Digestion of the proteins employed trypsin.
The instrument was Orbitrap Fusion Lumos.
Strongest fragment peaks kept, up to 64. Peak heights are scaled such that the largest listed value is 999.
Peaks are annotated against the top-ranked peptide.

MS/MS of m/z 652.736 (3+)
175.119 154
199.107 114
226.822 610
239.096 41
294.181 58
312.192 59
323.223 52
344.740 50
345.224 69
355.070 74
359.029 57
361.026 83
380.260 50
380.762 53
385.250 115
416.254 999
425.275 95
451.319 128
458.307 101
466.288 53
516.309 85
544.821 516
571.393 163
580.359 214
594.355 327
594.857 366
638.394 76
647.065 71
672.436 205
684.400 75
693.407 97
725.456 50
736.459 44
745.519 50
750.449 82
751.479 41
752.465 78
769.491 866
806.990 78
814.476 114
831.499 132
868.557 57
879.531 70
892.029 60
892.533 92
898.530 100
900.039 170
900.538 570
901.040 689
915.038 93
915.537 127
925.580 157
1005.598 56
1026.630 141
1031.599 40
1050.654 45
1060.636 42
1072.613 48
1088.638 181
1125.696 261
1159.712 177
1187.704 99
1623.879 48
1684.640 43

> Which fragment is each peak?
y(1) 175.119
internal-PT 199.107
internal-PTL-H2O 294.181
internal-PTL 312.192
b(3)^2 323.223
y(3) 345.224
y(7)^2 385.250
b(5)^2 416.254
internal-PTLL 425.275
y(4) 458.307
b(7)^2 516.309
b(8)^2 544.821
y(5) 571.393
b(9)^2 594.355
b(9)^2 iso1 594.857
precursor-NH3^3 647.065
y(6) 672.436
b(11)-H2O^2 684.400
b(11)^2 693.407
y(7)-H2O 751.479
y(7)-NH3 752.465
y(7) 769.491
b(5)-NH3 814.476
b(5) 831.499
y(8) 868.557
y(9) 925.580
y(10) 1026.630
a(8) 1060.636
b(8) 1088.638
y(11) 1125.696
a(9) 1159.712
b(9) 1187.704

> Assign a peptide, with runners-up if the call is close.
1) [+304.2071]-RLAADVTGVPTLLVAR (confident, 99%)

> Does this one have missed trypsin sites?
n = 1; after R1.

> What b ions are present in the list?
b3, b5, b7, b8, b9 and b11.